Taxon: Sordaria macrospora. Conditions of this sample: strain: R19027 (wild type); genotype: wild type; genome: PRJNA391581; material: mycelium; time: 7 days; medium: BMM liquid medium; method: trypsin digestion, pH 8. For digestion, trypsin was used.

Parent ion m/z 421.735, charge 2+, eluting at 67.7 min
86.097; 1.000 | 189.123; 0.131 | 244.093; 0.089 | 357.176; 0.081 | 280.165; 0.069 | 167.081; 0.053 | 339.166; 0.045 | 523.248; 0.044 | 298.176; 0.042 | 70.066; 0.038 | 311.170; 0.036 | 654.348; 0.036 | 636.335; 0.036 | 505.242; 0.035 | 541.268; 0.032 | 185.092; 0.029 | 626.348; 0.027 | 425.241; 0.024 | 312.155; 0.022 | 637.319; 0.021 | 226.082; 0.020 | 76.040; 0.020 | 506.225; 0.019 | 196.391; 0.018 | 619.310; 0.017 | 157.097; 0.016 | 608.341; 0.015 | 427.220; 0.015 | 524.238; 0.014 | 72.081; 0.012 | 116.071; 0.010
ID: ENLPSLIG
Probability: 0.70
Alternatives: ENLPSLLG (prob. 0.25)
The sequence fits with Ile and with Leu.
What each peak is, taking the likeliest candidate:
y1+ 76.040
y2+ 189.123
b2+ 244.093
b3+ 357.176
b5+ 541.268
b6+ 654.348
b2-H2O+ 226.082
b3-H2O+ 339.166
b5-H2O+ 523.248
b5-NH3+ 524.238
b6-H2O+ 636.335
b6-NH3+ 637.319
a6+ 626.348
int(PS-CO) 157.097
int(PS-H2O) 167.081
int(PS) 185.092
int(LPS-H2O) 280.165
int(LPS) 298.176
imm. P 70.066
imm. L/I 86.097